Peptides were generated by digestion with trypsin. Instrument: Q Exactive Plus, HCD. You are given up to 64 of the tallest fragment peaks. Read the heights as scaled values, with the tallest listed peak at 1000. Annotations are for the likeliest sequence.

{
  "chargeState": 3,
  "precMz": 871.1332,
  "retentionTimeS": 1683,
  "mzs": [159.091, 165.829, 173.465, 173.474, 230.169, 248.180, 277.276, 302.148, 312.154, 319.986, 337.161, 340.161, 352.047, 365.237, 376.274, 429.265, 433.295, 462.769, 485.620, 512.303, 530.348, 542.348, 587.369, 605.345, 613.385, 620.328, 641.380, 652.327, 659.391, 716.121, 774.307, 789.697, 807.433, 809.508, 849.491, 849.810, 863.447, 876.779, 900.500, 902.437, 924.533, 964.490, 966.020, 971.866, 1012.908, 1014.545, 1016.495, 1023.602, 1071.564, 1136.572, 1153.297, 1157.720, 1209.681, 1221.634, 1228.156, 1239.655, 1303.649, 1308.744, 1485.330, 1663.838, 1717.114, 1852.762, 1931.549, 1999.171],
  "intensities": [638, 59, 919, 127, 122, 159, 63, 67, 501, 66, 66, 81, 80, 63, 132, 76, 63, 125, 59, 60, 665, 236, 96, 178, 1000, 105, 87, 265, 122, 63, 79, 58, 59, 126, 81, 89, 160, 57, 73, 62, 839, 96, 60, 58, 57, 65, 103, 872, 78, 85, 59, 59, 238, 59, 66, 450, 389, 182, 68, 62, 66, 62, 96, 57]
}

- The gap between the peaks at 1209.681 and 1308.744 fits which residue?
  The residue mass of valine (V) is 99.068, which matches the gap of 99.063.

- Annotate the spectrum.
  613.385 b5, 1023.602 b9, 924.533 b8, 530.348 y3, 159.091 imm W, 312.154 internal PVD, 1239.655 y11-CH4SO, 1303.649 y11, 652.327 y11++, 1209.681 b10, 542.348 b4, 1308.744 b11, 863.447 y6, 376.274 y1, 809.508 b7, 230.169 whole tag, 659.391 y4, 620.328 y11-CH4SO++, 964.490 y7, 641.380 y4-H2O, 340.161 internal PAGN, 1071.564 y9-CH4SO, 429.265 b3, 900.500 y7-CH4SO, 1014.545 y8-CH4SO, 433.295 y2

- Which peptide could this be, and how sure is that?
  1) [TMT6plex]-AGAIAPVDVWVPAGNTGM[Oxidation]EPGK[TMT6plex] (99%)